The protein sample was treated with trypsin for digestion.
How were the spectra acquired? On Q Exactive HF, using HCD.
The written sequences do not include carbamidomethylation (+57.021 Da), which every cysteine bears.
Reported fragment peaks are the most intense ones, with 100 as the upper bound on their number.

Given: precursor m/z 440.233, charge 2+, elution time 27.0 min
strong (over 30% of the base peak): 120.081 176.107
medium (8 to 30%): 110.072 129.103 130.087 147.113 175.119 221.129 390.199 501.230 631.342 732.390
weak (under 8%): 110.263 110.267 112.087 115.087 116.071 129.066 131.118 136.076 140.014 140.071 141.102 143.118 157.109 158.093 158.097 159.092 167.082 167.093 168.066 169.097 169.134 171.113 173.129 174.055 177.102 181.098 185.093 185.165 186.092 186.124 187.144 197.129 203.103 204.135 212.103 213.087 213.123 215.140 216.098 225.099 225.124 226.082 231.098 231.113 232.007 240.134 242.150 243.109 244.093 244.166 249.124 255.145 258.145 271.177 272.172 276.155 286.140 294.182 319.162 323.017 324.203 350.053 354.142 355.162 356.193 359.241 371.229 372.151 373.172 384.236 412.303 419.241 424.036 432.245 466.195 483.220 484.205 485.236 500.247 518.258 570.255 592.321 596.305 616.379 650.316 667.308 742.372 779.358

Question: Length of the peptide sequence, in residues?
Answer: 7 residues long.

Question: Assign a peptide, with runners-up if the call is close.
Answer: {"FTLQNEK": "very strong, 99%"}

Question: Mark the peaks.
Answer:
m/z 120.08: imm(F)
m/z 129.10: y1-H2O
m/z 130.09: y1-NH3
m/z 147.11: y1
m/z 187.14: int. TL-CO
m/z 197.13: int. TL-H2O
m/z 215.14: int. TL
m/z 216.10: int. NE-CO
m/z 221.13: a2
m/z 226.08: int. NE-H2O
m/z 231.11: b2-H2O
m/z 242.15: int. LQ
m/z 243.11: int. QN
m/z 244.09: int. NE
m/z 249.12: b2
m/z 258.15: y2-H2O
m/z 276.16: y2
m/z 354.14: int. QNE-H2O
m/z 356.19: int. LQN
m/z 372.15: int. QNE
m/z 373.17: y3-NH3
m/z 390.20: y3
m/z 485.24: int. LQNE
m/z 500.25: y4-H2O
m/z 501.23: y4-NH3
m/z 518.26: y4
m/z 631.34: y5
m/z 732.39: y6

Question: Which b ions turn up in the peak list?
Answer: b2.